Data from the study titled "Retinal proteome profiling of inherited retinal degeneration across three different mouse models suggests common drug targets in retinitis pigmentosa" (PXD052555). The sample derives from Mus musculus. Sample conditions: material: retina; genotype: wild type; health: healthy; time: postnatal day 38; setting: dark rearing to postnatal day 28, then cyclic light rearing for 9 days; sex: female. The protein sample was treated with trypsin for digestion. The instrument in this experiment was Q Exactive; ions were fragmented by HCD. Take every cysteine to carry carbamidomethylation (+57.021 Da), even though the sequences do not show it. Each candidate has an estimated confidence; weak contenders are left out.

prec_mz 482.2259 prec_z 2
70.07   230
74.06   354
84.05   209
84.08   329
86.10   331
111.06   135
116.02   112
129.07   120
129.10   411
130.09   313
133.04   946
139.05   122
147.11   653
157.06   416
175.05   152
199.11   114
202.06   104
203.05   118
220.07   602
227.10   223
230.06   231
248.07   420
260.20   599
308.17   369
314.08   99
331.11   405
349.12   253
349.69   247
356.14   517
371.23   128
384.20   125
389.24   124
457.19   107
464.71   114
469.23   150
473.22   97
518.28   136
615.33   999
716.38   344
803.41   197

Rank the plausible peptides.
  CSTPEEIK (99%)

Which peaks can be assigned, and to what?
615.33 y5+, 133.04 a1+, 147.11 y1+, 220.07 a2+, 260.20 y2+, 356.14 internal PEE, 248.07 b2+, 129.10 y1-H2O+, 331.11 b3-H2O+, 308.17 y5++, 74.06 immonium T, 716.38 y6+, 86.10 immonium L/I, 84.08 immonium K-NH3, 130.09 y1-NH3+, 349.12 b3+, 349.69 y6-H2O++, 230.06 b2-H2O+, 70.07 immonium P, 227.10 internal PE, 84.05 immonium E-H2O, 803.41 y7+, 469.23 internal PEEI, 518.28 y4+, 371.23 y3-H2O+, 389.24 y3+, 199.11 internal TP, 457.19 internal TPEE, 473.22 precursor-H2O++

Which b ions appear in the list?
b2 and b3.